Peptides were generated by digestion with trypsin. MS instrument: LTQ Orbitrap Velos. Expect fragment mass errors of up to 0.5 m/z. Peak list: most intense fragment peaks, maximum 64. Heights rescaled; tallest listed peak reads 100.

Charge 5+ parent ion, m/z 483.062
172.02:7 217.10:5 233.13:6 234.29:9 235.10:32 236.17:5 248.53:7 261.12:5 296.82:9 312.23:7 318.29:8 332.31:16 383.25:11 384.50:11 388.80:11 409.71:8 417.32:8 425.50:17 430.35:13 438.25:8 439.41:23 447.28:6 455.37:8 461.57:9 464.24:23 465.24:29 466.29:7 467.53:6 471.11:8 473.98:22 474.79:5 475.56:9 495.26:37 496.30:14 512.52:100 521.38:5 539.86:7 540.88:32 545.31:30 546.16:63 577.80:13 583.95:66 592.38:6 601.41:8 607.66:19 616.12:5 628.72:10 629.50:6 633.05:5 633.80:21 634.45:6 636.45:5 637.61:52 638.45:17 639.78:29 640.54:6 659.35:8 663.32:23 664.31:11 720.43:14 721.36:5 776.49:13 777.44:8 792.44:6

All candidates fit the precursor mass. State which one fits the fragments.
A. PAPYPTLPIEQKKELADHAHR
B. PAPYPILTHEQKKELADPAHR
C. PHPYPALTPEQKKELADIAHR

C; PHPYPALTPEQKKELADIAHR. Count of matched b and y ions: 7 for A, 7 for B and 21 for C.

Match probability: 99%
Explained peaks: 217.10 b2-H2O; 235.10 b2; 296.82 b5++; 312.23 y2; 332.31 b6++ or b3; 383.25 y3; 388.80 b7++; 439.41 b8++; 495.26 b4; 496.30 y4; 512.52 y13+++; 546.16 y14+++; 583.95 y15+++; 592.38 b5; 663.32 b6; 664.31 b6 M+1; 776.49 b7